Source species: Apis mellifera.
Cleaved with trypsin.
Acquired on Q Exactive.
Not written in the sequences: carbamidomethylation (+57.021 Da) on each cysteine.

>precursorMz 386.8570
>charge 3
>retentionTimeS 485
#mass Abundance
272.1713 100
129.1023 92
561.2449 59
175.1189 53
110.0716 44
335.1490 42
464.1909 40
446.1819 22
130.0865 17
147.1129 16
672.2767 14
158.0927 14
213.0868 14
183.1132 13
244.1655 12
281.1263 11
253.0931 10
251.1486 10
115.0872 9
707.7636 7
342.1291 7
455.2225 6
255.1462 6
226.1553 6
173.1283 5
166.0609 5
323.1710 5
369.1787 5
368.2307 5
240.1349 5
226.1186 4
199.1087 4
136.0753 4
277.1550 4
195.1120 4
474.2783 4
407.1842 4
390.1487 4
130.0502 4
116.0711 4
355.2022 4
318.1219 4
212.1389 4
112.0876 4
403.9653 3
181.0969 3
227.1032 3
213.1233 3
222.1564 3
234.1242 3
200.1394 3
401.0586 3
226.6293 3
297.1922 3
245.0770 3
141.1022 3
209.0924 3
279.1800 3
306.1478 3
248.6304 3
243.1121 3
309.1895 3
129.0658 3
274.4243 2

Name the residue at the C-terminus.
Arginine, symbol R.

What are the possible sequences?
1. KKPDEPECR, 0.99

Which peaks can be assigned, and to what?
Imm-R-NH3 (112.09), b2++ (129.10), y1-NH3+ (158.09), y1+ (175.12), int. EP-CO (199.11), int. EP-H2O (209.09), int. PD (213.09), int. KP (226.16), b4-NH3++ (226.63), int. EP (227.10), int. DE (245.08), y4++ (281.13), y2-NH3+ (318.12), y2+ (335.15), int. PDE (342.13), y3-H2O+ (446.18), y3+ (464.19), y4+ (561.24), y5-H2O+ (672.28)

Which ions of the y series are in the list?
y1, y2, y3 and y4.

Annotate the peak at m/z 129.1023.
m/z 129.1023 is due to b2++, that is, the first 2 residues (KK), charge 2+.

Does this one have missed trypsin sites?
1 altogether: after K1.